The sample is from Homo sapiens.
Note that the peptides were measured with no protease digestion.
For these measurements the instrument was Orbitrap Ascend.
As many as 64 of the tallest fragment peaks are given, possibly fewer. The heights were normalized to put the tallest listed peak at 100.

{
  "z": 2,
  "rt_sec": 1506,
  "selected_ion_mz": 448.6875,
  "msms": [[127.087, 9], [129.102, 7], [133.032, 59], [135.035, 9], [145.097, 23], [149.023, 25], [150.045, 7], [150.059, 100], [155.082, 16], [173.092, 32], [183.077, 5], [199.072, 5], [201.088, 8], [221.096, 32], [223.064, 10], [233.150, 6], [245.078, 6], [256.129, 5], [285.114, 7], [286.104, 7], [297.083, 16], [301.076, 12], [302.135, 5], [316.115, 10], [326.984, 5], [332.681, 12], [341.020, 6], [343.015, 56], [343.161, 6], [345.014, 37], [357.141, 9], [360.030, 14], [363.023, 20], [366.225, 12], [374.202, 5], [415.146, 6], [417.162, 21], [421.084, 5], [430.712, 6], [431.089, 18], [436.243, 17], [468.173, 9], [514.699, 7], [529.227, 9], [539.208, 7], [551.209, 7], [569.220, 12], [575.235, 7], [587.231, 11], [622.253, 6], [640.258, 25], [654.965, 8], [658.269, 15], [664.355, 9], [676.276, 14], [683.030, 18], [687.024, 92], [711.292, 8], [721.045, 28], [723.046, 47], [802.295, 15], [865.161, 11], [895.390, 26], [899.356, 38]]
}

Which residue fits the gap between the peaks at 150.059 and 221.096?
The gap comes to 71.037. The residue that fits is alanine (A), residue mass 71.037.

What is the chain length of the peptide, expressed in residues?
It has 9 residues.

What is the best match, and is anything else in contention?
- TAEDSTAAM | very high

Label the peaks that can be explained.
145.097 (a2), 150.059 (y1), 155.082 (b2-H2O), 173.092 (b2), 221.096 (y2), 302.135 (b3), 316.115 (int AED), 417.162 (b4), 587.231 (b6-H2O), 658.269 (b7-H2O), 676.276 (b7)

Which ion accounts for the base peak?
It is y1 at m/z 150.059: the last residue (M), charge 1+.

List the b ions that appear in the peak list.
b2, b3, b4 and b7.

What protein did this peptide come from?
RNA-binding protein 47 (RBM47, A0AV96), residues 2 to 10.